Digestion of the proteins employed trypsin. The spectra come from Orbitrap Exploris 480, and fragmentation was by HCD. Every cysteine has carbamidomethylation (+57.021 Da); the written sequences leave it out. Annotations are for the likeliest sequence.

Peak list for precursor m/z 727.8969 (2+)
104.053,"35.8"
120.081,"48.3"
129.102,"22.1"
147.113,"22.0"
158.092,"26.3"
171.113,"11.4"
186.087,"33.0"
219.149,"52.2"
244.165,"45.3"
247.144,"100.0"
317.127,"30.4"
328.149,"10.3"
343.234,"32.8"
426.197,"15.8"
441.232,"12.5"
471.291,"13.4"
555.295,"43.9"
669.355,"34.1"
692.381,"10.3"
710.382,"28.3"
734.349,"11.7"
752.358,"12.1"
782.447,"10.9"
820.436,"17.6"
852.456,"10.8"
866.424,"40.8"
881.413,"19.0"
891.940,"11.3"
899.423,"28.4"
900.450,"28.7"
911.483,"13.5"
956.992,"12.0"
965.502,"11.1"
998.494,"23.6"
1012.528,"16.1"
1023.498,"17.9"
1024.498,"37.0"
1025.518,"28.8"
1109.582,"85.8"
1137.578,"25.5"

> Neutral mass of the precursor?
Result 1453.779 Da; calc: (m/z − 1.00728) × 2.

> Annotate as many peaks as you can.
247.144	b2
1109.582	y10
219.149	a2
120.081	immonium F
244.165	y2
555.295	y10++
669.355	y6
129.102	y1-H2O
147.113	y1
1012.528	y9
426.197	internal-PNVD
911.483	y8
441.232	y4-NH3
782.447	y7
328.149	internal-PTE

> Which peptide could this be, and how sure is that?
FVVPTELPNVDPK (firm)

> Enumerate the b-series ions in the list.
b2.

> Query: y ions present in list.
y1, y2, y6, y7, y8, y9 and y10.

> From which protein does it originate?
Phosphoenolpyruvate carboxykinase (ATP) (pckA, A0A6N2V4I3, Bacteroides intestinalis), residues 475 to 487.